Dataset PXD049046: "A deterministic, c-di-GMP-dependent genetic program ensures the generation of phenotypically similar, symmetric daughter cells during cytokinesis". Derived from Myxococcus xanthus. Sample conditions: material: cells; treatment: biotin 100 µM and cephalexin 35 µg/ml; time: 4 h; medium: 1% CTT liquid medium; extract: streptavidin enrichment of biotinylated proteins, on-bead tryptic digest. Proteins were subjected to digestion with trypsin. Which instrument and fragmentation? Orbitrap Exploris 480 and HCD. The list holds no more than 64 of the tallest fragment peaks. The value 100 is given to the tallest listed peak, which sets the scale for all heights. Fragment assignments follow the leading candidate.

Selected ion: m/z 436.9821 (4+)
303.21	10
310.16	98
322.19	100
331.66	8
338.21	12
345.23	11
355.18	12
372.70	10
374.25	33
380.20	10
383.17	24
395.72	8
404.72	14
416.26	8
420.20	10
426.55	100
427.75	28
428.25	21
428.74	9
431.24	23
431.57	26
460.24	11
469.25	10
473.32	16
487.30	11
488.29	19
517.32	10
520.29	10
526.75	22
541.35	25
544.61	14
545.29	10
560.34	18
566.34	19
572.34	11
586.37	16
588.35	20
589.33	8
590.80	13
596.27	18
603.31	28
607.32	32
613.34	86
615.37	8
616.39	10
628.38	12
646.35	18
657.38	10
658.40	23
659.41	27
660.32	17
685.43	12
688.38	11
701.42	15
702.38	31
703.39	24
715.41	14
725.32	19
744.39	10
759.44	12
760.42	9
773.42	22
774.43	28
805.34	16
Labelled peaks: {"y11+++": 426.55, "y3": 374.25, "y9++": 526.75, "y5": 588.35, "y4": 473.32, "b5++": 404.72, "y12+++": 544.61, "y10++": 590.80, "b4-H2O++": 338.21, "b6-H2O++": 460.24, "y2": 303.21, "b6++": 469.25, "b5-H2O++": 395.72}
ID: LK(bio)PKDEGYDVAKR - 0.70; alternatively LKPK(bio)DEGYDVAKR - 0.15
The fragments leave the site open.